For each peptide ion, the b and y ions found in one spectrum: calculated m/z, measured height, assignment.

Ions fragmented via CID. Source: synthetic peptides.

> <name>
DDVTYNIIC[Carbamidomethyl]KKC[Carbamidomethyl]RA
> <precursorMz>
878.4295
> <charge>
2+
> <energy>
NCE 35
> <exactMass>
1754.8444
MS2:
330.130, 3.0% "b3"; 406.187, 15.0% "y3"; 431.177, 7.0% "b4"; 468.249, 2.0% "y7²⁺";
534.282, 25.0% "y4"; 581.813, 9.0% "y9²⁺"; 594.241, 4.0% "b5"; 662.377, 17.0% "y5";
663.344, 22.0% "y10²⁺"; 675.840, 1.0% "b11²⁺"; 708.284, 7.0% "b6"; 713.868, 44.0% "y11²⁺";
755.855, 2.0% "b12²⁺"; 763.403, 100.0% "y12²⁺"; 821.368, 88.0% "b7"; 822.407, 64.0% "y6";
833.906, 52.0% "b13²⁺"; 934.452, 4.0% "b8"; 935.491, 64.0% "y7"; 1048.575, 28.0% "y8";
1094.482, 3.0% "b9"; 1162.618, 43.0% "y9"; 1222.577, 1.0% "b10"; 1325.682, 14.0% "y10";
1350.672, 8.0% "b11"; 1426.729, 8.0% "y11"; 1510.703, 2.0% "b12"

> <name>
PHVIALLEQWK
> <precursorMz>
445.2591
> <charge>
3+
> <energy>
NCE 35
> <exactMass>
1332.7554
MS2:
147.113, 3.0% "y1"; 235.119, 4.0% "b2"; 259.658, 3.0% "b5²⁺"; 295.650, 9.0% "y4²⁺";
316.200, 25.0% "b6²⁺"; 333.192, 9.0% "y2"; 334.187, 4.0% "b3"; 352.192, 67.0% "y5²⁺";
372.742, 82.0% "b7²⁺"; 408.734, 22.0% "y6²⁺"; 437.263, 30.0% "b8²⁺"; 461.251, 21.0% "y3";
501.293, 11.0% "b9²⁺"; 518.309, 42.0% "b5"; 590.293, 100.0% "y4"; 594.332, 17.0% "b10²⁺";
631.393, 90.0% "b6"; 703.377, 42.0% "y5"; 744.477, 10.0% "b7"; 816.461, 2.0% "y6";
887.499, 1.0% "y7"

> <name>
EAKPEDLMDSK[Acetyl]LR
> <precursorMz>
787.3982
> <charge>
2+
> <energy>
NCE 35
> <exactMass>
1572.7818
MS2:
329.182, 2.0% "b3"; 457.718, 1.0% "b8²⁺"; 458.309, 2.0% "y3"; 510.263, 2.0% "y8²⁺";
515.232, 1.0% "b9²⁺"; 545.341, 33.0% "y4"; 555.277, 2.0% "b5"; 623.311, 11.0% "y10²⁺";
660.367, 8.0% "y5"; 670.304, 8.0% "b6"; 687.358, 22.0% "y11²⁺"; 722.877, 22.0% "y12²⁺";
791.408, 4.0% "y6"; 904.492, 22.0% "y7"; 914.429, 1.0% "b8"; 1019.519, 9.0% "y8";
1029.456, 12.0% "b9"; 1148.562, 3.0% "y9"; 1245.614, 100.0% "y10"; 1399.677, 2.0% "b12"

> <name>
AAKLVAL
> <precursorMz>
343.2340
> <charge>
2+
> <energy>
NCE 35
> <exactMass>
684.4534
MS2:
132.102, 37.0% "y1"; 143.081, 15.0% "b2"; 203.139, 36.0% "y2"; 271.176, 2.0% "b3";
277.687, 7.0% "b6²⁺"; 302.207, 3.0% "y3"; 384.261, 5.0% "b4"; 415.292, 3.0% "y4";
483.329, 45.0% "b5"; 543.386, 51.0% "y5"; 554.366, 100.0% "b6"; 614.424, 5.0% "y6"

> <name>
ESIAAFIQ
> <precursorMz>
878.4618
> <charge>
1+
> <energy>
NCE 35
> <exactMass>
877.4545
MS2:
260.160, 3.7% "y2"; 401.203, 1.9% "b4"; 407.229, 20.4% "y3"; 472.240, 75.9% "b5";
478.266, 14.8% "y4"; 549.303, 20.4% "y5"; 619.309, 74.1% "b6"; 662.387, 7.4% "y6";
732.393, 100.0% "b7"

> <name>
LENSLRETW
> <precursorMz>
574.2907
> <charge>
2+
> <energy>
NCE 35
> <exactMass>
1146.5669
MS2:
205.097, 30.0% "y1"; 243.134, 33.0% "b2"; 306.145, 13.0% "y2"; 357.177, 9.0% "b3";
435.187, 4.0% "y3"; 444.209, 14.0% "b4"; 453.227, 11.0% "y7²⁺"; 472.246, 15.0% "b8²⁺";
517.749, 5.0% "y8²⁺"; 557.293, 15.0% "b5"; 591.289, 36.0% "y4"; 704.373, 17.0% "y5";
713.394, 19.0% "b6"; 791.405, 22.0% "y6"; 842.437, 22.0% "b7"; 905.448, 95.0% "y7";
943.484, 100.0% "b8"; 1034.490, 3.0% "y8"

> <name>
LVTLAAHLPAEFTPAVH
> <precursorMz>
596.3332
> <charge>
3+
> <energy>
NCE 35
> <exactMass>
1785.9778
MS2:
213.160, 6.0% "b2"; 255.145, 2.0% "y2"; 262.645, 1.0% "y5²⁺"; 314.207, 2.0% "b3";
336.179, 3.0% "y6²⁺"; 400.701, 1.0% "y7²⁺"; 410.258, 3.0% "b8²⁺"; 423.235, 20.0% "y4";
427.292, 2.0% "b4"; 436.219, 1.0% "y8²⁺"; 458.784, 2.0% "b9²⁺"; 484.745, 18.0% "y9²⁺";
494.303, 3.0% "b10²⁺"; 498.329, 4.0% "b5"; 524.283, 15.0% "y5"; 541.287, 33.0% "y10²⁺";
558.824, 20.0% "b11²⁺"; 569.366, 4.0% "b6"; 609.817, 5.0% "y11²⁺"; 632.358, 15.0% "b12²⁺";
645.336, 5.0% "y12²⁺"; 671.351, 14.0% "y6"; 680.854, 20.0% "y13²⁺"; 682.882, 22.0% "b13²⁺";
706.425, 4.0% "b7"; 731.409, 2.0% "b14²⁺"; 737.396, 10.0% "y14²⁺"; 766.927, 3.0% "b15²⁺";
787.920, 100.0% "y15²⁺"; 800.394, 6.0% "y7"; 816.461, 6.0% "b16²⁺"; 819.509, 6.0% "b8";
837.454, 4.0% "y16²⁺"; 871.431, 2.0% "y8"; 968.484, 3.0% "y9"; 987.599, 3.0% "b10";
1116.641, 3.0% "b11"

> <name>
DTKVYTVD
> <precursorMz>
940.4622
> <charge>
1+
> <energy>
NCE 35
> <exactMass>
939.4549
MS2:
345.177, 2.0% "b3"; 444.245, 16.0% "b4"; 497.224, 1.0% "y4"; 596.293, 2.0% "y5";
607.309, 24.0% "b5"; 708.356, 20.0% "b6"; 724.388, 14.0% "y6"; 807.425, 100.0% "b7";
825.435, 30.0% "y7"

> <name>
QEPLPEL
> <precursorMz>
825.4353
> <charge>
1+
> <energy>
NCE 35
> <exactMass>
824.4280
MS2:
258.108, 1.0% "b2"; 355.161, 2.0% "b3"; 358.197, 73.0% "y3"; 468.245, 21.0% "b4";
471.281, 1.0% "y4"; 568.334, 100.0% "y5"; 694.341, 13.0% "b6"